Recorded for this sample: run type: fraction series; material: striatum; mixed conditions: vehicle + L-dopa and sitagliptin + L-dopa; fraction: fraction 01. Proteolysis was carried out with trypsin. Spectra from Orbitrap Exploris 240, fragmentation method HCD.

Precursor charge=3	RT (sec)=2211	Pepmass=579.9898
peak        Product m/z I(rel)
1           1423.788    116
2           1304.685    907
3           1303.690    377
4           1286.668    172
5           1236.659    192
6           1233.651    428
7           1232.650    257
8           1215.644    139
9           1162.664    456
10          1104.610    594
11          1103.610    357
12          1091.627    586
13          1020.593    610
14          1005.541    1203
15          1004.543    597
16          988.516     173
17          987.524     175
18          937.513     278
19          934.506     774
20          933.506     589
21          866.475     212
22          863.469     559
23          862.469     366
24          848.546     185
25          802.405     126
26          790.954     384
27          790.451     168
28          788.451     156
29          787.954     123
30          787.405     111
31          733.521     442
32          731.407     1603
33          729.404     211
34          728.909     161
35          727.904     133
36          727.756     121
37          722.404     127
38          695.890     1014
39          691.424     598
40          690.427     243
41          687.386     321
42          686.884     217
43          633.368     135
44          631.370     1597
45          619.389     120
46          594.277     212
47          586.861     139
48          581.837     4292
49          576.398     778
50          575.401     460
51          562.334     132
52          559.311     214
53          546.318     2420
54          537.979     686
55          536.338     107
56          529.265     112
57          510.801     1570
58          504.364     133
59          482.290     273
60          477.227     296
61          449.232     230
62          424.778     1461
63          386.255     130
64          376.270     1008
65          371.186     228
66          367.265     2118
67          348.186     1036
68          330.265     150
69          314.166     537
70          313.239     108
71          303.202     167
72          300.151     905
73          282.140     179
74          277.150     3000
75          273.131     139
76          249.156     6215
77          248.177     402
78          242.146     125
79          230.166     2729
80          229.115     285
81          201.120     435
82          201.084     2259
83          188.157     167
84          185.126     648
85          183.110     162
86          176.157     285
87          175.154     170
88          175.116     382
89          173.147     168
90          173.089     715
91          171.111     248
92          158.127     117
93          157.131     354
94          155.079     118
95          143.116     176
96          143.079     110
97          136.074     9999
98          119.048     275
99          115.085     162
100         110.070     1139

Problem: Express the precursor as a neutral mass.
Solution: The expression (m/z − 1.00728) × 3 evaluates to 1736.948 Da.

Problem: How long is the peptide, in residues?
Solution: It has 12 residues.

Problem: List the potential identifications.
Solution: YLAEVAAGDDK(tmt)K(tmt)
Confidence: secure, 99%

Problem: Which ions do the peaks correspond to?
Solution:
115.09	int AA-CO
136.07	immonium Y
143.08	int AA
143.12	int VA-CO
157.13	int LA-CO
171.11	int VA
173.09	int AE-CO
185.13	int LA
201.08	int AE
201.12	int EV-CO
229.12	int EV
230.17	tag ion
242.15	int VAA
249.16	a(2)
277.15	b(2)
282.14	int AEV-H2O
300.15	int AEV
314.17	int LAE
348.19	b(3)
367.27	y(2)²⁺
371.19	int AEVA
376.27	y(1)
424.78	y(3)²⁺
449.23	a(4)
477.23	b(4)
482.29	y(4)²⁺
510.80	y(5)²⁺
546.32	y(6)²⁺
581.84	y(7)²⁺
631.37	y(8)²⁺
686.88	y(9)-H2O²⁺
687.39	y(9)-H2O²⁺ 13C
695.89	y(9)²⁺
722.40	y(10)-H2O²⁺
731.41	y(10)²⁺
733.52	y(2)
787.95	y(11)²⁺
788.45	y(11)²⁺ 13C
848.55	y(3)
1020.59	y(5)
1091.63	y(6)
1162.66	y(7)

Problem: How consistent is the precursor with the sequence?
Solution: Calculated m/z 579.9978 implies an error of -13.7 ppm.